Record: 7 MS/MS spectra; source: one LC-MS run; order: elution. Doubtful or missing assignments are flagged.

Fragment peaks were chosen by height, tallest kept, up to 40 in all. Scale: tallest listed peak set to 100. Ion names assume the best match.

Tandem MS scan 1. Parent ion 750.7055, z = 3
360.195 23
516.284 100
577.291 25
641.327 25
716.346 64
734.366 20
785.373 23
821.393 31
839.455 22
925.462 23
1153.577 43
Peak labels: -
Call: no peptide assigned

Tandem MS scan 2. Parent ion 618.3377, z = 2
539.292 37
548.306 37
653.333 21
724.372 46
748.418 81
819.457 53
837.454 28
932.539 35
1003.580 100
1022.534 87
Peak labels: 548.31 is y6 | 748.42 is y8 | 819.46 is y9 | 932.54 is y10 | 1003.58 is y11
Call: TMALASIGSSVAK, probable
Precursor mass error: +1.4 ppm | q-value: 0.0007 | Order not shown by the fragments: T1-M2, S6-I7, G8-K13

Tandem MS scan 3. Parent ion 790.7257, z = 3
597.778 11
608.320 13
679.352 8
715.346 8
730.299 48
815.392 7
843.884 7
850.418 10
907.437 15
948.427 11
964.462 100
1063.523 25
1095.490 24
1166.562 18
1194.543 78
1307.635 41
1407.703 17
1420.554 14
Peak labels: 597.78 is b10(2+) | 608.32 is y6 | 679.35 is y7 | 850.42 is y9 | 907.44 is y10 | 948.43 is b8 | 964.46 is y11 | 1063.52 is y12 | 1095.49 is b9 | 1166.56 is a10 | 1194.54 is b10 | 1307.64 is b11
Call: SFANENREFVIVGGGNAAGYAAR, probable
Precursor mass error: +1.7 ppm | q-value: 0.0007 | Order not shown by the fragments: S1-E8, G15-N16, A18-R23

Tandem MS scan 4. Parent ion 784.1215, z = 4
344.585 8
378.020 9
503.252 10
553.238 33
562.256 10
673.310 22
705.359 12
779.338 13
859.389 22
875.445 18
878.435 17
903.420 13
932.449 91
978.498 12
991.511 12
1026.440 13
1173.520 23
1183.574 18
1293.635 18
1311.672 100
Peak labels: 553.24 is internal PPGWD | 673.31 is b6 | 859.39 is b7 | 932.45 is b16(2+) | 1173.52 is y11 | 1183.57 is b10 | 1311.67 is b11
Call: LGC[Carbamidomethyl]R[Methyl]GDWPNIKPPGWDPSSDTGPHPQFT, unlikely; or LGC[Carbamidomethyl]RGD[Methyl]WPNIKPPGWDPSSDTGPHPQFT, unlikely
The doubt is over which residue is modified.

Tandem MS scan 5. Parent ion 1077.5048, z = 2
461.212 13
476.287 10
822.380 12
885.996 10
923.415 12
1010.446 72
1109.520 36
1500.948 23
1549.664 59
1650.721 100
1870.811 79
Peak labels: 461.21 is y4 | 822.38 is y7 | 923.42 is y8 | 1010.45 is y9 | 1109.52 is y10 | 1549.66 is y14 | 1650.72 is y15 | 1870.81 is y17
Call: GILGYTED[Dehydrated]DVVSTDFVGDNR, unlikely; or GILGYTEDD[Dehydrated]VVSTDFVGDNR, unlikely; or GILGYTE[Dehydrated]DDVVSTDFVGDNR, unlikely
The doubt is over which residue is modified.

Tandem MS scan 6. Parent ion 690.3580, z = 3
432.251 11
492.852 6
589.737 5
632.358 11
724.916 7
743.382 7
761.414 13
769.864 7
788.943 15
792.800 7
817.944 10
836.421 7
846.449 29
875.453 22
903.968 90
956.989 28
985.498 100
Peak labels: 432.25 is y4 | 632.36 is y6 | 743.38 is y7-H2O | 761.41 is y7 | 788.94 is y13(2+) | 846.45 is y14(2+) | 903.97 is y15(2+) | 985.50 is y16(2+)
Call: VYDDEVRK[Carbamidomethyl]FVESLGVEK, unlikely; or VYDDE[Carbamidomethyl]VRKFVESLGVEK, unlikely
The doubt is over which residue is modified.

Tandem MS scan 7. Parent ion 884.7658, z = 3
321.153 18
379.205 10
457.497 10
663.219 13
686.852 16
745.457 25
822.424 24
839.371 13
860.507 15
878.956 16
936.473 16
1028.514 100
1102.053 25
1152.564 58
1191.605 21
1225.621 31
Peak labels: 686.85 is y12(2+) | 745.46 is y7 | 1028.51 is y19(2+) | 1102.05 is y20(2+) | 1152.56 is y21(2+) | 1225.62 is y11
Call: GAGYTFGQDIAAQFNHNN[Deamidated]GLSLISR, likely; or GAGYTFGQDIAAQFN[Deamidated]HNNGLSLISR, unlikely; or GAGYTFGQDIAAQFNHN[Deamidated]NGLSLISR, unlikely
The doubt is over which residue is modified.

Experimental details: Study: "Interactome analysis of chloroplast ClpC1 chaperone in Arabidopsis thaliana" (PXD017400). In terms of species, the sample is from Arabidopsis thaliana. The protease here was trypsin. Tandem mass spectra were obtained on Q Exactive.